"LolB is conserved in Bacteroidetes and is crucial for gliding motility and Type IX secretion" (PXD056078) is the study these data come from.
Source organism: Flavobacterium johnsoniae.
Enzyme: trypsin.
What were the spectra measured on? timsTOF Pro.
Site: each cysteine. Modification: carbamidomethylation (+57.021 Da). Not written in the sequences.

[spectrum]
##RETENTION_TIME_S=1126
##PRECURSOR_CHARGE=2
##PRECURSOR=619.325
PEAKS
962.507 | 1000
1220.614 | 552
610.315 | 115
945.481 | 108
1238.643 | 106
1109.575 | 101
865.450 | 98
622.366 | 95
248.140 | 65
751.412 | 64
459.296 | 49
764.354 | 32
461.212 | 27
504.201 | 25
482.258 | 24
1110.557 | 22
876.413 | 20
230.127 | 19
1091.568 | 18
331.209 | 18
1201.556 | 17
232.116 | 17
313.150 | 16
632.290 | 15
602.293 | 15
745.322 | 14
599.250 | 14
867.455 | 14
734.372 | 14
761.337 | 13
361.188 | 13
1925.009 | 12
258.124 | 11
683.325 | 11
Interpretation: QFPNEYKGVR - firm, 99%
Mods: none
Monoisotopic mass: 1236.6251 Da
Explained intensity: 63%
Backbone bonds with an ion: 6 of 9
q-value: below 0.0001
From protein: Susd and RagB outer membrane lipoprotein (SAMN05444388_10227, A0A1M5IBB6)
Residues: 310-319
Interpreted peaks:
a2	248.14
b2-H2O	258.12
y3	331.21
b5-NH3	599.25
precursor-H2O²⁺	610.32
y5	622.37
y6-NH3	734.37
y6	751.41
b6-H2O	761.34
y7	865.45
y8-NH3	945.48
y8	962.51
y9-H2O	1091.57
y9	1109.58